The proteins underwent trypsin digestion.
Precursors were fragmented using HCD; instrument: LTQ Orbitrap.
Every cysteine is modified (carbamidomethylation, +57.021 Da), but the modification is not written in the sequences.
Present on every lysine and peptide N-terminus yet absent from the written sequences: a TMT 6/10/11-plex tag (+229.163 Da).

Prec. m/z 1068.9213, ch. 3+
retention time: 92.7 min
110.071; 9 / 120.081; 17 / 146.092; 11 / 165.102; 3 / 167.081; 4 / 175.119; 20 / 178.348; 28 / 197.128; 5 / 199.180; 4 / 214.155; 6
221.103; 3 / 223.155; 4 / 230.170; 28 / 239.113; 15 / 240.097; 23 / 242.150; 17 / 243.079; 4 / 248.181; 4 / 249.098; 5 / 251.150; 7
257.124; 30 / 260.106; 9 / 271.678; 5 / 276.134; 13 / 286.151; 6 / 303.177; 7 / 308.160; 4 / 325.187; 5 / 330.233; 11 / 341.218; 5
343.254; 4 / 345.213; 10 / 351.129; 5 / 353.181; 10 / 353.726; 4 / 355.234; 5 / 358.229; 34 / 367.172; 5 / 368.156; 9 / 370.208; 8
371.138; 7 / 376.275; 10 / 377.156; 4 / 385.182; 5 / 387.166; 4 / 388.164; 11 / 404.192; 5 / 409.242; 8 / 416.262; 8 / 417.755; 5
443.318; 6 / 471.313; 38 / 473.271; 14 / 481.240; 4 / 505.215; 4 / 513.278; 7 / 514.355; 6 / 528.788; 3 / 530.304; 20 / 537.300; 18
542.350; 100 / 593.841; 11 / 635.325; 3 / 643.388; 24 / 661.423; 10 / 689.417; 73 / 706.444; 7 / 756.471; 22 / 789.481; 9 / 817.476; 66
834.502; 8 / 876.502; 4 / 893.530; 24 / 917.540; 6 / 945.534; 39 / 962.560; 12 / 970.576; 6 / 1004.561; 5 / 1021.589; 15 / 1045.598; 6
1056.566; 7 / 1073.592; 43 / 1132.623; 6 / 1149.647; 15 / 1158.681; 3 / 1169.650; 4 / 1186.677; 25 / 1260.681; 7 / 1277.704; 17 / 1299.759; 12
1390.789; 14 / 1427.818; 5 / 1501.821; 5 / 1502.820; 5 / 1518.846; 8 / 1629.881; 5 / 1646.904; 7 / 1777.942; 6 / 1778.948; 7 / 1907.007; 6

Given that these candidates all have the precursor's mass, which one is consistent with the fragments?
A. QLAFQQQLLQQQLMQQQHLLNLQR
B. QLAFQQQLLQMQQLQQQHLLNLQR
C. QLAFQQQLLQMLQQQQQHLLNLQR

(B)

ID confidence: secure, 99%
Labelled peaks: H immonium = 110.071 | F immonium = 120.081 | y1 = 175.119 | int QL-28 = 214.155 | int HL-28 = 223.155 | cleaved tag = 230.170 | int QL = 242.150 | int HL = 251.150 | int QQ = 257.124 | int QM = 260.106 | int FQ = 276.134 | y2-17 = 286.151 | y2 = 303.177 | a1 = 330.233 | int LLN = 341.218 | int QLL = 355.234 | b1 = 358.229 | int QQL = 370.208 | int QQQ = 385.182 | int QMQ = 388.164 | int FQQ = 404.192 | y3 = 416.262 | a2 = 443.318 | b2 = 471.313 | y4-17 = 513.278 | a3 = 514.355 | y4 = 530.304 | b3 = 542.350 | y5 = 643.388 | a4 = 661.423 | b4 = 689.417 | y6 = 756.471 | a5 = 789.481 | b5 = 817.476 | y7-17 = 876.502 | y7 = 893.530 | a6 = 917.540 | b6 = 945.534 | y8-17 = 1004.561 | y8 = 1021.589 | a7 = 1045.598 | b7-17 = 1056.566 | b7 = 1073.592 | y9-17 = 1132.623 | y9 = 1149.647 | a8 = 1158.681 | b8-17 = 1169.650 | b8 = 1186.677 | y10-17 = 1260.681 | y10 = 1277.704 | b9 = 1299.759 | y11 = 1390.789 | b10 = 1427.818 | y12-17 = 1501.821 | y12-17 M+1 = 1502.820 | y12 = 1518.846 | y13-17 = 1629.881 | y13 = 1646.904 | y14 = 1777.942 | y14 M+1 = 1778.948